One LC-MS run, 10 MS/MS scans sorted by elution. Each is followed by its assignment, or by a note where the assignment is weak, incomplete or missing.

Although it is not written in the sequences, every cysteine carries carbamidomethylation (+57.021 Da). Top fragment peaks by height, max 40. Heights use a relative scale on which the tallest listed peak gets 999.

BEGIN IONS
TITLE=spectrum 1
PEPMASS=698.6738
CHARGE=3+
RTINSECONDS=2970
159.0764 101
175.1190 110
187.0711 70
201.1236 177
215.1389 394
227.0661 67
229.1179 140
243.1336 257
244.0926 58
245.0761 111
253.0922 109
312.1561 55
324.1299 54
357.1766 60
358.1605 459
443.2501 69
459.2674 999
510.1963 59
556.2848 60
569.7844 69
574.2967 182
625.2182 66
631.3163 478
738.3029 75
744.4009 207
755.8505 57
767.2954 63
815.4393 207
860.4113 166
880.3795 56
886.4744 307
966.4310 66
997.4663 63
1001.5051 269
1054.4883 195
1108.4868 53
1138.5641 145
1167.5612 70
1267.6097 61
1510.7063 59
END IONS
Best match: IEDIIDQEHDAALGN(deam)GGLGR - 99%
Molecular formula: C87H140N26O34
Mass error: -1.4 ppm
Explained intensity: 86%
Bond coverage: 13 of 19
Species: Madurella mycetomatis
Observed mass: 2093.000 Da
Ion assignments: y5 at 459.2674 | y7 at 631.3163 | b3 at 358.1605 | a2 at 215.1389 | y10 at 886.4744 | y11 at 1001.5051 | b2 at 243.1336 | y8 at 744.4009 | y9 at 815.4393 | y6 at 574.2967 | int(DI-CO) at 201.1236 | y17-NH3^2 at 860.4113 | y12 at 1138.5641 | int(DI) at 229.1179 | int(ED) at 245.0761 | y1 at 175.1190 | int(HD) at 253.0922 | int(DA-CO) at 159.0764 | int(DA) at 187.0711 | y12^2 at 569.7844 | int(ED-H2O) at 227.0661 | y13 at 1267.6097 | int(IDQ) at 357.1766 | y15 at 1510.7063 | int(DQEH) at 510.1963 | int(DQ) at 244.0926 | y15^2 at 755.8505 | int(HDA) at 324.1299

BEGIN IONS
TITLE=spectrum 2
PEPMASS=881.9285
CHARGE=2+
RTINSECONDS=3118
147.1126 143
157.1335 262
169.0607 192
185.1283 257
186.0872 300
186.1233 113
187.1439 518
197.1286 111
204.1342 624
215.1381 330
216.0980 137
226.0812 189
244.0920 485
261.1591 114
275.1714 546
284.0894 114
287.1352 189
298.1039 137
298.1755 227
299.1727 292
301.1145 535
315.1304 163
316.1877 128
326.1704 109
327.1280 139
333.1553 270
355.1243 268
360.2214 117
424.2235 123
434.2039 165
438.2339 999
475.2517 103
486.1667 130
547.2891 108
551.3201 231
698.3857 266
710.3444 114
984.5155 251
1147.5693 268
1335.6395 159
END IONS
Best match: IANEGMYTGQFIYAGK - 99%
Molecular formula: C80H119N19O24S
Mass error: +1.6 ppm
Explained intensity: 71%
Bond coverage: 11 of 15
Species: Madurella mycetomatis
Observed mass: 1761.842 Da
Ion assignments: y4 at 438.2339 | y2 at 204.1342 | y3 at 275.1714 | int(NEG) at 301.1145 | int(NE) at 244.0920 | int(AN) at 186.0872 | b3 at 299.1727 | int(GQF) at 333.1553 | y10 at 1147.5693 | y6 at 698.3857 | a2 at 157.1335 | b2 at 185.1283 | y9 at 984.5155 | y5 at 551.3201 | int(NE-H2O) at 226.0812 | int(TGQ) at 287.1352 | int(TGQF) at 434.2039 | int(ANE) at 315.1304 | y12 at 1335.6395 | y1 at 147.1126 | int(NE-CO) at 216.0980 | int(FIY) at 424.2235 | int(FI) at 261.1591 | y2-H2O at 186.1233

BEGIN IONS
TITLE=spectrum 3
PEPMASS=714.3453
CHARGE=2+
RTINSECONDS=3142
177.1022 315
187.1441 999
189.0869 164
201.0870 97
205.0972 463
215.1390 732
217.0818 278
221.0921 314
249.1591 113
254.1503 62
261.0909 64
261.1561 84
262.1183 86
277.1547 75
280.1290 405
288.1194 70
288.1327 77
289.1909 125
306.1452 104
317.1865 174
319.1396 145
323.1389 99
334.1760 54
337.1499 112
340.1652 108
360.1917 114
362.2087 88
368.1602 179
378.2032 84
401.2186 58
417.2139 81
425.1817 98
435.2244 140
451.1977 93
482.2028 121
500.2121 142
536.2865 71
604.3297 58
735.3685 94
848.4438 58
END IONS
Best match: SEAEYIMELTNK - 85%
Molecular formula: C61H98N14O23S
Mass error: +7.7 ppm
Explained intensity: 11%
Bond coverage: 5 of 11
Species: Madurella mycetomatis
Observed mass: 1426.676 Da
Ion assignments: b2 at 217.0818 | a2 at 189.0869 | y6 at 735.3685 | y2 at 261.1561 | b3 at 288.1194 | y5 at 604.3297

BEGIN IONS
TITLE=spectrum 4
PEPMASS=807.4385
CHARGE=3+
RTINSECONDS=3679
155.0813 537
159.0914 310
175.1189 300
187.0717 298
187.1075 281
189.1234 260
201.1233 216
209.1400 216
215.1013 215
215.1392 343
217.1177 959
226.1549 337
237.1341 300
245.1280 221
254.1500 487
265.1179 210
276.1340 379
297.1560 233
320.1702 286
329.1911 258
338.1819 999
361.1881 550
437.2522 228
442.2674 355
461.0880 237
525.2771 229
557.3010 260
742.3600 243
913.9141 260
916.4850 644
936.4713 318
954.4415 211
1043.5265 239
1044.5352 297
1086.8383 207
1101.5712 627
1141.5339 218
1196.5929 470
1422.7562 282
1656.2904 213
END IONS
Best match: LSHVSTGGGASLELLEGKELPGVVA - 90%
Molecular formula: C106H178N28O36
Mass error: -0.9 ppm
Explained intensity: 32%
Bond coverage: 7 of 24
Species: Madurella mycetomatis
Observed mass: 2419.294 Da
Ion assignments: b3 at 338.1819 | b8-H2O^2 at 361.1881 | int(PGV) at 254.1500 | b13 at 1196.5929 | y5 at 442.2674 | b3-H2O at 320.1702 | b15 at 1422.7562 | y2 at 189.1234 | b12-H2O^2 at 525.2771 | b4 at 437.2522 | b2 at 201.1233

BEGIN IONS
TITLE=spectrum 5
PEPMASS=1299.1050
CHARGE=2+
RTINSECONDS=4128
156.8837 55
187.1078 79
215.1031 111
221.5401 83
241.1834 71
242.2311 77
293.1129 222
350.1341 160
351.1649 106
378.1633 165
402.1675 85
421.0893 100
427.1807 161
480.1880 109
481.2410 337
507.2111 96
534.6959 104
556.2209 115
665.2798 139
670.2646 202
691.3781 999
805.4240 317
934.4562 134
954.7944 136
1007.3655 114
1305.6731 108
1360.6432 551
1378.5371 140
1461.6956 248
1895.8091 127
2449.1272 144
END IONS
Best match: DVYEGEVTELTPEEAENPLGGYGK selected as M+1 - 90%
Molecular formula: C113H170N26O44
Explained intensity: 68%
Bond coverage: 9 of 23
Species: Madurella mycetomatis
Observed mass: 2596.195 Da (M+1 peak)
Ion assignments: y7 at 691.3781 | y13 at 1360.6432 | y5 at 481.2410 | y8 at 805.4240 | y14 at 1461.6956 | int(YE) at 293.1129 | int(PEEAEN) at 670.2646 | b3 at 378.1633 | int(PEEA) at 427.1807 | int(YEG) at 350.1341 | y9 at 934.4562 | b2 at 215.1031 | b4 at 507.2111 | a2 at 187.1078

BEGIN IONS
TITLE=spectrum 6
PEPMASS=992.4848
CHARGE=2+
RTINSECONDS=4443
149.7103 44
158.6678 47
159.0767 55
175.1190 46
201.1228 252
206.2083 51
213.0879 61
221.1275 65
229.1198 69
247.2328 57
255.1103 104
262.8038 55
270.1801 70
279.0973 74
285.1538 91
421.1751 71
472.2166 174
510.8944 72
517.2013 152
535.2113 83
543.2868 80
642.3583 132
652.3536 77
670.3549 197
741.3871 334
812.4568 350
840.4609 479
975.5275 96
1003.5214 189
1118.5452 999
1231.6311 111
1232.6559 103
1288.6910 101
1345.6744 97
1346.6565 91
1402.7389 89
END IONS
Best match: EADRVVAVYDLGGGTFDIS - 90%
Molecular formula: C87H134N22O31
Mass error: -1.8 ppm
Explained intensity: 74%
Bond coverage: 8 of 18
Species: Madurella mycetomatis
Observed mass: 1982.955 Da
Ion assignments: b10 at 1118.5452 | b8 at 840.4609 | a8 at 812.4568 | b7 at 741.3871 | y2-H2O at 201.1228 | b6 at 670.3549 | b9 at 1003.5214 | b4 at 472.2166 | a6 at 642.3583 | b11 at 1231.6311 | b13 at 1345.6744 | a9 at 975.5275 | int(LGGG) at 285.1538 | int(YD) at 279.0973 | int(GTFD) at 421.1751 | int(VVA) at 270.1801 | int(DL) at 229.1198 | int(GT) at 159.0767

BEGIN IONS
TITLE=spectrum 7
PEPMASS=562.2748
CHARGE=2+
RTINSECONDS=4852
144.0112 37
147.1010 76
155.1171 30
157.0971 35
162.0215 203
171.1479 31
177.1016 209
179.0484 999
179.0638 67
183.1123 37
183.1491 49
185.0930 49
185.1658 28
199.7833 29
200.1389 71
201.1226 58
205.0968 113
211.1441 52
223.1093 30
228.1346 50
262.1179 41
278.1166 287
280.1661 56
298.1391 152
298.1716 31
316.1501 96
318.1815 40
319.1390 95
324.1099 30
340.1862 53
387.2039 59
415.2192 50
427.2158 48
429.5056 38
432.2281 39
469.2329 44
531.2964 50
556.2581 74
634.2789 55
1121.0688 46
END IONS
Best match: GFNIDSLVVC - 99%
Molecular formula: C49H78N12O16S
Mass error: -2.6 ppm
Explained intensity: 65%
Bond coverage: 6 of 9
Species: Madurella mycetomatis
Observed mass: 1122.535 Da
Ion assignments: y1 at 179.0484 | y2 at 278.1166 | a2 at 177.1016 | int(IDS-H2O) at 298.1391 | b2 at 205.0968 | int(IDS) at 316.1501 | b3 at 319.1390 | int(NI-CO) at 200.1389 | int(SL) at 201.1226 | b6 at 634.2789 | int(DSLV) at 415.2192 | int(NI) at 228.1346 | int(FN) at 262.1179 | b4 at 432.2281 | int(SL-H2O) at 183.1123

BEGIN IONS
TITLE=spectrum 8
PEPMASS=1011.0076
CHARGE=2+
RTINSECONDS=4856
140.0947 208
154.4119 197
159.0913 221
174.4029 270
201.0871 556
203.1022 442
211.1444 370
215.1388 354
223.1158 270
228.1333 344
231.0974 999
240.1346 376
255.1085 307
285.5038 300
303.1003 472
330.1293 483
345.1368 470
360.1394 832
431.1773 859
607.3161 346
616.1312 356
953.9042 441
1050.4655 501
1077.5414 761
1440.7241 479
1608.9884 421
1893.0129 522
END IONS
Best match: TEEAILATNPIMEAFGNAK selected as M+1 - 90%
Molecular formula: C88H142N22O30S
Explained intensity: 39%
Bond coverage: 5 of 18
Species: Madurella mycetomatis
Observed mass: 2020.001 Da (M+1 peak)
Ion assignments: b2 at 231.0974 | b4 at 431.1773 | b3 at 360.1394 | y10 at 1077.5414 | int(EEA) at 330.1293 | a2 at 203.1022 | y6 at 607.3161

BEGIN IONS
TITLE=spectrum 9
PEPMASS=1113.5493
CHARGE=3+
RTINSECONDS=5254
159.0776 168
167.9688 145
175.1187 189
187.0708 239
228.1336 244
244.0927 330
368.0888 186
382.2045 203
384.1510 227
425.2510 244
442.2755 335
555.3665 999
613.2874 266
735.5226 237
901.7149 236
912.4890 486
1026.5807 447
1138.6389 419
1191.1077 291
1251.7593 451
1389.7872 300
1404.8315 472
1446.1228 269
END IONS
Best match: DAGANLAICQWGFDDEANHLLLQNDLPAVR selected as M+2 - 85%
Molecular formula: C145H222N42O47S
Explained intensity: 59%
Bond coverage: 9 of 29
Species: Madurella mycetomatis
Observed mass: 3337.626 Da (M+2 peak)
Ion assignments: y5 at 555.3665 | y8 at 912.4890 | y11 at 1251.7593 | y10 at 1138.6389 | y4 at 442.2755 | b3 at 244.0927 | b7 at 613.2874 | int(NL) at 228.1336 | y4-NH3 at 425.2510 | b2 at 187.0708 | y1 at 175.1187 | a2 at 159.0776

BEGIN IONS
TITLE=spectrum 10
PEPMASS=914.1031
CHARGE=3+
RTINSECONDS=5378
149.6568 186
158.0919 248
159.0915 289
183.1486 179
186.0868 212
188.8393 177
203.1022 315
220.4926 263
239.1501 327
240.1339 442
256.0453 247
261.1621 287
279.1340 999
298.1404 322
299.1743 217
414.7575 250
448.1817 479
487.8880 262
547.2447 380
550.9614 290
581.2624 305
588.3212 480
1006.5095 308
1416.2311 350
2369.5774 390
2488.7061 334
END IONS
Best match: NAFDVIITDSSDPEGPAESLFQKPY - 60%
Observed mass: 2739.287 Da
Ion assignments: y2 at 279.1340 | b4 at 448.1817 | b5 at 547.2447 | int(PAE) at 298.1404 | a2 at 158.0919 | b2 at 186.0868

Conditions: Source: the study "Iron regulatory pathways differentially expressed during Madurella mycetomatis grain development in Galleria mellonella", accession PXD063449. Sample origin: Madurella mycetomatis. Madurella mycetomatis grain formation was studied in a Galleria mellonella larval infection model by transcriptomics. Protein digestion was performed with trypsin. Instrument and fragmentation method: Q Exactive, HCD.